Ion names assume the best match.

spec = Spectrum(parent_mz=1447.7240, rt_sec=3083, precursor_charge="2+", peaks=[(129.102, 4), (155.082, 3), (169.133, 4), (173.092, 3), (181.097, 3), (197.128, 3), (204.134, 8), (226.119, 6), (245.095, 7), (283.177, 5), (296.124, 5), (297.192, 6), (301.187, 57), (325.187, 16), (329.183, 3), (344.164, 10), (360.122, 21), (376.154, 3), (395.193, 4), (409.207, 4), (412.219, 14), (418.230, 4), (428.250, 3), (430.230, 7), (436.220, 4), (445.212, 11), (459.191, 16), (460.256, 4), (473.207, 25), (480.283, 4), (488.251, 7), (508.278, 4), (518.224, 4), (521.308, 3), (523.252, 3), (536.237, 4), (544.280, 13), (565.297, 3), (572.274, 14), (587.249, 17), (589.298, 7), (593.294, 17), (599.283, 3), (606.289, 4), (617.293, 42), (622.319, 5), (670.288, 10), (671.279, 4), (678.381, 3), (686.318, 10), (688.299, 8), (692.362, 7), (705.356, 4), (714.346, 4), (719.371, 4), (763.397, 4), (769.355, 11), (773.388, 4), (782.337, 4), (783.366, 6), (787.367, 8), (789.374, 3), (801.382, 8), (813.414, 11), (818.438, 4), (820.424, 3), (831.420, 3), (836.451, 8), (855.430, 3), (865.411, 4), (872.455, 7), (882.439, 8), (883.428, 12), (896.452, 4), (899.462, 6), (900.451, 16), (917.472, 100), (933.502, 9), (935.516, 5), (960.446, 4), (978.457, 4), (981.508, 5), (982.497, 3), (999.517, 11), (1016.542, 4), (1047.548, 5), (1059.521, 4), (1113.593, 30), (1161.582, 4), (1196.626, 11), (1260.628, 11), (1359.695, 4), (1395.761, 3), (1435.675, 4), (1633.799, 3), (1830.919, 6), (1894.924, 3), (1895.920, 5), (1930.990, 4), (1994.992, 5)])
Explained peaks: 917.47 y(9)+, 301.19 y(3)+, 617.29 int PGAVYE, 1113.59 y(11)+, 473.21 int PM(+15.99)DI, 360.12 int PM(+15.99)D, 593.29 y(5)+, 900.45 y(9)-NH3+, 325.19 int VPGA, 459.19 b(4)+, 572.27 b(5)+, 412.22 y(4)-H2O+, 544.28 a(5)+, 883.43 b(8)-H2O+, 1196.63 y(12)-CH4SO+, 1260.63 y(12)+, 999.52 y(10)-NH3+, 344.16 b(3)+, 204.13 y(2)+, 430.23 y(4)+, 692.36 y(6)+, 488.25 int PGAVY, 245.10 int PM(+15.99), 1830.92 y(18)-CH4SO+, 226.12 int PGA, 899.46 y(9)-H2O+, 1895.92 y(18)+ M+1, 283.18 y(3)-H2O+, 1359.70 y(13)+, 508.28 b(5)-CH4SO+, 763.40 y(7)+, 129.10 y(1)-H2O+, 169.13 a(2)+, 395.19 b(4)-CH4SO+, 1016.54 y(10)+, 820.42 y(8)+, 521.31 int PVPGAV, 1894.92 y(18)+, 197.13 b(2)+, 155.08 int PG, 376.15 int M(+15.99)DI, 982.50 b(9)-H2O+
Leading candidate: VPM(+15.99)DIDTIVGTYDVVM(+15.99)PVPGAVYEPGK
Confidence in the match: 0.90
Modifications: oxidation on M3 and oxidation on M16 | Monoisotopic mass: 2893.4129 Da | Precursor mass error: +7.1 ppm | Share of listed intensity explained: 64% | Cleavages seen: 17 of 26 | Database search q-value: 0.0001 | Protein: Uncharacterized protein (CTM59_08485, A0A2M8TKR2) | Precursor neutral mass: 2893.433 Da

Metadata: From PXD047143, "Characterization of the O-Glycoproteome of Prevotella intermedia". The sample originates from Prevotella intermedia ATCC 25611 = DSM 20706. Sample conditions: strain: ATCC 25611. Peptides were produced with trypsin as the protease. Source instrument: Orbitrap Fusion Lumos.